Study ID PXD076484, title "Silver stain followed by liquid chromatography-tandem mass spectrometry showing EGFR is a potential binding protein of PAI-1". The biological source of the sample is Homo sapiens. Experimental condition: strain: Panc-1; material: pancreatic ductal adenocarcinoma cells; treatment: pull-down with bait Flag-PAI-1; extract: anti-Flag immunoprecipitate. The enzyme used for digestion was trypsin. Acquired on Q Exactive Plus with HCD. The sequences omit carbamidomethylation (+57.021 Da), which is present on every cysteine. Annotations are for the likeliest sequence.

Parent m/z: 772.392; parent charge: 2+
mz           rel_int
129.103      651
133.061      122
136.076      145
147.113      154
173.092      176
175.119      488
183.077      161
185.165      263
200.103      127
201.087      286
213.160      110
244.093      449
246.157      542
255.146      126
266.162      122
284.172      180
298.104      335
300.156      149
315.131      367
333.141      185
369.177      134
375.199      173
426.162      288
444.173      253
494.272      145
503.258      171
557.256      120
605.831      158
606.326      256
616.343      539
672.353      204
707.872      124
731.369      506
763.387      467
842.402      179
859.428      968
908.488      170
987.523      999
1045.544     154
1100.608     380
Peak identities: 987.523: y8, 859.428: y7, 246.157: y2, 616.343: y5, 731.369: y6, 175.119: y1, 763.387: prec-H2O²⁺, 244.093: internal-DQ, 1100.608: y9, 315.131: internal-ADQ, 298.104: b3-H2O, 426.162: b4-H2O, 201.087: b2, 606.326: y10-NH3²⁺, 444.173: b4, 672.353: y11²⁺, 842.402: y7-NH3, 173.092: a2, 375.199: y3, 503.258: y4, 183.077: b2-H2O, 605.831: y10-H2O²⁺, 707.872: y12²⁺, 557.256: b5
Best match: EADQLKQDLQEAR
Confidence: firm, 99%
Not ruled out: none in contention
Elemental formula: C63H106N20O25
Intensity explained: 75%
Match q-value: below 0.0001
Observed mass: 1542.769 Da
Stretches of unproven order: D3-Q4